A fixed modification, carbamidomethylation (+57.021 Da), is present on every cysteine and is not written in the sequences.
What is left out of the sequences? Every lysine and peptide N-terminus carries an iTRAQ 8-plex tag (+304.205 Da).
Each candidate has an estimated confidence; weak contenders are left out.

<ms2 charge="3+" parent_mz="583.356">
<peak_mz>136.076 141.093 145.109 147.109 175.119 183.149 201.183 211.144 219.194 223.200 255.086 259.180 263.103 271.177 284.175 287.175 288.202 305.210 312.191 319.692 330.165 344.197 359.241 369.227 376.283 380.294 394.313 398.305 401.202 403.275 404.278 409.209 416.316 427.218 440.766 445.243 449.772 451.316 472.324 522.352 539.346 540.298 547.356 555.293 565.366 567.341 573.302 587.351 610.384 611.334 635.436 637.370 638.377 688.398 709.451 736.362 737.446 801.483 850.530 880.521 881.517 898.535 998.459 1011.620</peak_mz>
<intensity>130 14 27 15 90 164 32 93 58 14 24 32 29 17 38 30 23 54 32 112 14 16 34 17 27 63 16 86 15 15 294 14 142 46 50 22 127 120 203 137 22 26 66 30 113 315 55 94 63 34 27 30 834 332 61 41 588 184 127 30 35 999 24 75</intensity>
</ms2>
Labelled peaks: y1 at 175.12, y2 at 288.20, y3 at 359.24, y4 at 472.32, y5 at 587.35, y6 at 688.40, y7 at 801.48, y8 at 898.54, y8(2+) at 449.77, y9 at 1011.62, b1 at 404.28, b2 at 567.34, b3 at 638.38, b4 at 737.45, b5 at 850.53, y2-NH3 at 271.18, y8-H2O at 880.52, y8-NH3 at 881.52, y8-H2O(2+) at 440.77, a1 at 376.28, a2 at 539.35, a3 at 610.38, a4 at 709.45, int(LP-CO) at 183.15, int(LP) at 211.14, int(PLT) at 312.19, int(LTD) at 330.17, int(TDLA) at 401.20, int(PLTD) at 427.22, immonium Y at 136.08, cleaved tag at 305.21
Matches:
  VYAVLPLTDLAIR [99%]
Molecular formula: C75[13C]7H138N19[15N]O21 | Backbone bonds with an ion: 12 of 12 | Precursor neutral mass: 1747.046 Da

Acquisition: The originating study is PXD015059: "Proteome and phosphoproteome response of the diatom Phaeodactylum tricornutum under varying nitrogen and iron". The specimen is from Phaeodactylum tricornutum. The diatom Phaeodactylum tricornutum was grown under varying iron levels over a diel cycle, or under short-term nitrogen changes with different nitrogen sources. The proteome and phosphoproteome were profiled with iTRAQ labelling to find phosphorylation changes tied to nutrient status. Experimental condition: material: cells. The digesting enzyme was trypsin. MS/MS acquired on LTQ Orbitrap Velos.